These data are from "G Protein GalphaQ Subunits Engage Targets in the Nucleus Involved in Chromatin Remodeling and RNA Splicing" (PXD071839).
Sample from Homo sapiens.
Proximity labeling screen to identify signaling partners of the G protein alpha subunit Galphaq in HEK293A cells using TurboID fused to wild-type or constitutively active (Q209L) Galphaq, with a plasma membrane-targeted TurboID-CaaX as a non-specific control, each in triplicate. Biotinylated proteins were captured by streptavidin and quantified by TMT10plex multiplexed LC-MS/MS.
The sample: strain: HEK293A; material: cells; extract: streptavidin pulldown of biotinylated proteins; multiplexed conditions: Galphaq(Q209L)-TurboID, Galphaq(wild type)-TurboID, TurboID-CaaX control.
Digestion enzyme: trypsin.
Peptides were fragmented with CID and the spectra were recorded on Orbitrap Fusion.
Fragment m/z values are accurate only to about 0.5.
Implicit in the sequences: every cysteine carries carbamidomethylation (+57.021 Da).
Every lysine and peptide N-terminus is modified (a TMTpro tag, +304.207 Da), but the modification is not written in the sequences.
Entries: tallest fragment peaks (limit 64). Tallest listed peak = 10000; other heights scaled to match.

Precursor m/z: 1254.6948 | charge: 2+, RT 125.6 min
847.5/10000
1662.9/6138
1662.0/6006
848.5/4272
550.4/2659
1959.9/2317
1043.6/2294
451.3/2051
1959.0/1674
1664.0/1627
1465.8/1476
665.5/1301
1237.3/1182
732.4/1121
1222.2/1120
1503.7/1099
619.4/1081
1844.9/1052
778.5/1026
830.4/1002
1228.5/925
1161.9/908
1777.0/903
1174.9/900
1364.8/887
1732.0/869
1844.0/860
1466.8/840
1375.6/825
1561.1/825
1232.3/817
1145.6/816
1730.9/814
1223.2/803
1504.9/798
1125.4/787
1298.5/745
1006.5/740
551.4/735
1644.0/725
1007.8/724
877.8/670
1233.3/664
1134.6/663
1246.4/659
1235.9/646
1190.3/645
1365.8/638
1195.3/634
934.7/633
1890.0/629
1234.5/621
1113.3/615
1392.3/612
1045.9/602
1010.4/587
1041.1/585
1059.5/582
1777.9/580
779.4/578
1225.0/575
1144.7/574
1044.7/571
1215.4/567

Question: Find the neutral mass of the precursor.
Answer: The neutral mass is 2507.375 Da, from (m/z − 1.00728) × 2.

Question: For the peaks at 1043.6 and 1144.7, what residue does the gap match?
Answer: The two peaks differ by 101.1; this matches threonine (T), residue mass 101.0.

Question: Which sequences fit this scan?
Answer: NAELDPVTTEEQVLDVK
Estimated confidence: near certain

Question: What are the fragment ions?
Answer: 847.5 -> b5; 1662.9 -> y12 iso1; 1662.0 -> y12; 848.5 -> b5 iso1; 550.4 -> y2; 1959.9 -> b15 iso1; 1043.6 -> b7; 451.3 -> y1; 1959.0 -> b15; 1465.8 -> y10; 665.5 -> y3; 732.4 -> b4; 1503.7 -> b11; 619.4 -> b3; 1844.9 -> b14 iso1; 778.5 -> y4; 830.4 -> b5-NH3; 1777.0 -> y13; 1364.8 -> y9; 1732.0 -> b13 iso1; 1844.0 -> b14; 1466.8 -> y10 iso1; 1730.9 -> b13; 1504.9 -> b11 iso1; 551.4 -> y2 iso1; 1644.0 -> y12-H2O; 877.8 -> y5; 1134.6 -> y7; 1365.8 -> y9 iso1; 1890.0 -> y14; 1777.9 -> y13 iso1; 779.4 -> y4 iso1; 1144.7 -> b8; 1044.7 -> b7 iso1

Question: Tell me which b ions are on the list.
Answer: b3, b4, b5, b7, b8, b11, b13, b14 and b15.

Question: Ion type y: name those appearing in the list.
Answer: y1, y2, y3, y4, y5, y7, y9, y10, y12, y13 and y14.